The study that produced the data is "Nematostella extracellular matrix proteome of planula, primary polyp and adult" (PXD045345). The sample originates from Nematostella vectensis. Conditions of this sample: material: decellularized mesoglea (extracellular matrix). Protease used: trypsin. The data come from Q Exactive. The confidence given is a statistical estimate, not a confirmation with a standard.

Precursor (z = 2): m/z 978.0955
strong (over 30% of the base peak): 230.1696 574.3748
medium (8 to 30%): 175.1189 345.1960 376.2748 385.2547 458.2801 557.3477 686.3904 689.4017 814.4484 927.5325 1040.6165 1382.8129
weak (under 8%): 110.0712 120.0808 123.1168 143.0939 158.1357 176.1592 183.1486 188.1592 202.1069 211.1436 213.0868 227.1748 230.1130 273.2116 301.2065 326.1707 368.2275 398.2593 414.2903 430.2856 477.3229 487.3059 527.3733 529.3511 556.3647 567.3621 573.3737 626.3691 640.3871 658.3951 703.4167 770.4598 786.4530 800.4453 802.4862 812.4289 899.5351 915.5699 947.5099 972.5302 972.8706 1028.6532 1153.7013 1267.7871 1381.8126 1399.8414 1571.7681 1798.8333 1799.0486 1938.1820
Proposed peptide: (tmt)-DLVEQLLILDPTK(tmt)
Confidence: 99%
Modifications: a TMT 6/10/11-plex tag on the N-terminus and a TMT 6/10/11-plex tag on K13
Molecular formula: C84[13C]8H157N17[15N]2O26
Calculated monoisotopic mass: 1954.1756 Da
Precursor mass error: +0.4 ppm
Share of listed intensity explained: 71%
Cleavages seen: 12 of 12
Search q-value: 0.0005
From protein: non-specific serine/threonine protein kinase (NEMVEDRAFT_v1g84740, A7RKQ3)
Protein positions: 239-251
Observed mass: 1954.176 Da
Residues whose order the peaks leave open: none
Fragment assignments: 213.0868 = DP internal; 227.1748 = LL internal; 230.1696 = whole tag; 326.1707 = LDP internal; 345.1960 = b1; 376.2748 = y1; 430.2856 = a2; 458.2801 = b2; 477.3229 = y2; 529.3511 = a3; 556.3647 = y3-H2O; 557.3477 = b3; 574.3748 = y3; 658.3951 = a4; 686.3904 = b4; 689.4017 = y4; 786.4530 = a5; 802.4862 = y5; 814.4484 = b5; 899.5351 = a6; 915.5699 = y6; 927.5325 = b6; 1028.6532 = y7; 1040.6165 = b7; 1153.7013 = b8; 1381.8126 = b10